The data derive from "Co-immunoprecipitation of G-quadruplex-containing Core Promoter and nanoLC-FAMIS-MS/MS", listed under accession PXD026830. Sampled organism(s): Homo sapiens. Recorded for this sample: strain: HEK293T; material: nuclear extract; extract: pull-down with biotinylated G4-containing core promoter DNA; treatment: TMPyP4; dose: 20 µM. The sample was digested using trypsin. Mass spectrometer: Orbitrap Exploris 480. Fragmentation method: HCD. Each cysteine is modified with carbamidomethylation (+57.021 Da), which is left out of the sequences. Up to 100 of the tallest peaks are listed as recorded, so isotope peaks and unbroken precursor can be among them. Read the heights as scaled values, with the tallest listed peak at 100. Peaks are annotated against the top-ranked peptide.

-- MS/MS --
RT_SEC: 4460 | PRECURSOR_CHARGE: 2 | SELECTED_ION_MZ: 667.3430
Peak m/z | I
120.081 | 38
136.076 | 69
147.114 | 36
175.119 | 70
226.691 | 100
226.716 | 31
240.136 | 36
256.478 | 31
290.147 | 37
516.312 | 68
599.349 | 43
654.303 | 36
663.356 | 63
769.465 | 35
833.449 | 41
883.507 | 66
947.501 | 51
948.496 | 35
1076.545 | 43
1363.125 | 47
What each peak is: y1 at 175.119, y2 at 290.147, y4 at 516.312, y5 at 663.356, y8 at 947.501, y9 at 1076.545, y5-CH4SO at 599.349, y7-CH4SO at 769.465, y8-CH4SO at 883.507, b3-H2O at 240.136, y8 iso1 at 948.496
Rank 1: VGTENGLM[+15.9949]LLDR (prob. 99%)
Modified residues: oxidation on M8
Formula: C55H96N16O20S
Calculated mass: 1332.6708 Da
Explained intensity: 56%
Cleavages seen: 6 of 11